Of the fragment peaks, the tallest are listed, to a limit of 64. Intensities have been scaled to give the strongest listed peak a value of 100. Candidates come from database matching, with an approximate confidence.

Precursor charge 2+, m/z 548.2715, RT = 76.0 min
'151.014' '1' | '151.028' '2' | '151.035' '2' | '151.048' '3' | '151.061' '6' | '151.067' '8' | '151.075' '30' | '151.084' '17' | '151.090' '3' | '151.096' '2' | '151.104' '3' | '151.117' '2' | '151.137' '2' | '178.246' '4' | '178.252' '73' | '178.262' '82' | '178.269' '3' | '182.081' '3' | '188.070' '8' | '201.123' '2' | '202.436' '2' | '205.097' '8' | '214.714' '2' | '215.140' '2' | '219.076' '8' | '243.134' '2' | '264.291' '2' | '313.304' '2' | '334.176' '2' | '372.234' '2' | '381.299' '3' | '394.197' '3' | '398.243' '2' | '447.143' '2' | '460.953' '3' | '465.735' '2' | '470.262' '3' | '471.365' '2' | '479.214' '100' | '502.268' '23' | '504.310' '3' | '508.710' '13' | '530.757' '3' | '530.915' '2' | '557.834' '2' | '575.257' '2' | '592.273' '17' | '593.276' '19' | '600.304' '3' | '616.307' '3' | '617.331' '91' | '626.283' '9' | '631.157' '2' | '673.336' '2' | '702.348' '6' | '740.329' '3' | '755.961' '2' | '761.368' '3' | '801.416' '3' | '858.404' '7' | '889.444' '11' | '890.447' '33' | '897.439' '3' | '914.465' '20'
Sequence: IEINFPAEY
Confidence: 99%
Modified residues: none; Precursor error: +0.0 ppm; Neutral mass: 1094.528 Da
What each peak is: y4 (479.214), b5 (617.331), b8 (914.465), y5 (626.283), y1 (182.081), b8-NH3 (897.439), b4 (470.262), b5-NH3 (600.304), y6 (740.329), a2 (215.140), b2 (243.134)

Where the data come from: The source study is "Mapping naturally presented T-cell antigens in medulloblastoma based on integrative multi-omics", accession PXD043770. The origin of the sample is Homo sapiens. Tissue lysed in CHAPS buffer; HLA-I (W6/32) and HLA-II (Tü39/L243) immunoaffinity purification, TFA elution, ultrafiltration; some ZipTip C18 desalted, others direct injection; label-free DDA on Orbitrap Fusion Lumos. Experimental condition: material: brain tumor tissue; clinical group: medulloblastoma; extract: HLA class I immunoprecipitation (W6/32). The spectra come from peptides that were not subjected to protease digestion. Mass spectrometer: Orbitrap Fusion Lumos. Fragmentation method: CID.